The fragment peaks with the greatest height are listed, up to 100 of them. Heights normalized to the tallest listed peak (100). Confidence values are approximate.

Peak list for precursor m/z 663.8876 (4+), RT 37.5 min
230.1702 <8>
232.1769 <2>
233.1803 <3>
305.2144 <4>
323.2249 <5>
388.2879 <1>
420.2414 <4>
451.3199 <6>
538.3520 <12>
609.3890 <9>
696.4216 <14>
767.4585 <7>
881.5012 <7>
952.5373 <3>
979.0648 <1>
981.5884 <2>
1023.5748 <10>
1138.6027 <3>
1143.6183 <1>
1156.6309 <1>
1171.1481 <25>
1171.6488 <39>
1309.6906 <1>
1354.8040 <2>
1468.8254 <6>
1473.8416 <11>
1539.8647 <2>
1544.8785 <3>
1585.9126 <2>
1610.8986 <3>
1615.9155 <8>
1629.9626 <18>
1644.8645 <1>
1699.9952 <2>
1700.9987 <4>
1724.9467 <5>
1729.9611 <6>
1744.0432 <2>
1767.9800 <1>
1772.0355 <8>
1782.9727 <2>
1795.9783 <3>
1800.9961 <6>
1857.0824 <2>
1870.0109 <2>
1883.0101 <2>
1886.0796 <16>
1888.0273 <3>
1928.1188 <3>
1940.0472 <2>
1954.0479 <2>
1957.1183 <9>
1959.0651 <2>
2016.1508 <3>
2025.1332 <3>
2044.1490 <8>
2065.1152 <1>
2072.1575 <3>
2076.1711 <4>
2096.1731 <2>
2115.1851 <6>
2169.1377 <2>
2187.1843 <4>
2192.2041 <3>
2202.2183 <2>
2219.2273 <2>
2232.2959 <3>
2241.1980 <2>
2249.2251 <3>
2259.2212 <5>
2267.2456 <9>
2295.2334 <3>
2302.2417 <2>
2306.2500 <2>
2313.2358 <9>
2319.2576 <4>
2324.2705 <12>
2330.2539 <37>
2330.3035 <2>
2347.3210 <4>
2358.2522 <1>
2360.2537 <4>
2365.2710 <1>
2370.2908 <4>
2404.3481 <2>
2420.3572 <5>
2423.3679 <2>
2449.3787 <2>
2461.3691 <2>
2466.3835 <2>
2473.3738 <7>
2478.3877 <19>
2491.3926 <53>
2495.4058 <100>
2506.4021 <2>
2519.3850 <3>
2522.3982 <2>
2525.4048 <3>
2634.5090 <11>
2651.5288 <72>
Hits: {"[+304.2071]-DK[+304.2071]ETK[+304.2071]N[+0.9840]AANASASK[+304.2071]": 0.99}
PTMs: a TMTpro tag on the N-terminus, a TMTpro tag on K2, a TMTpro tag on K5, deamidation on N6 and a TMTpro tag on K14 | Calculated monoisotopic mass: 2651.5236 Da | Explained intensity: 22% | Bonds covered: 12 of 13 | From protein: Microtubule-associated protein 1B (Map1b, P15205) | Protein positions: 2310-2323 | Species: Rattus norvegicus | Observed mass: 2651.521 Da | Residues whose order the peaks leave open: T4-K5
Annotation: 1629.9626: b6 | 1886.0796: b9 | 696.4216: y4 | 538.3520: y2 | 1023.5748: y8 | 1957.1183: b10 | 609.3890: y3 | 1772.0355: b8 | 2044.1490: b11 | 767.4585: y5 | 881.5012: y6 | 1800.9961: y12 | 451.3199: y1 | 2115.1851: b12 | 1700.9987: b7 | 420.2414: b1 | 305.2144: tag ion | 952.5373: y7 | 2016.1508: a11 | 1138.6027: y9 | 981.5884: b3 | 1744.0432: a8 | 2202.2183: b13 | 1782.9727: y12-H2O | 979.0648: b10^2+

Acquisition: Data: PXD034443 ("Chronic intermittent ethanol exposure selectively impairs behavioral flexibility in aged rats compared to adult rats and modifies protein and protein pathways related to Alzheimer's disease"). Organism: Rattus norvegicus. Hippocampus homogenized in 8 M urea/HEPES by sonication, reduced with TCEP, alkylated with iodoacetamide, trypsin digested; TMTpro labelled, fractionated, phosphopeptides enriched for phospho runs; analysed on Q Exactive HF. Conditions of this sample: material: hippocampus; time: young adult (8 weeks old at start); tmt mix: ethanol gavage and water gavage rats; fraction: 5. Digest: trypsin. Recorded on Q Exactive HF.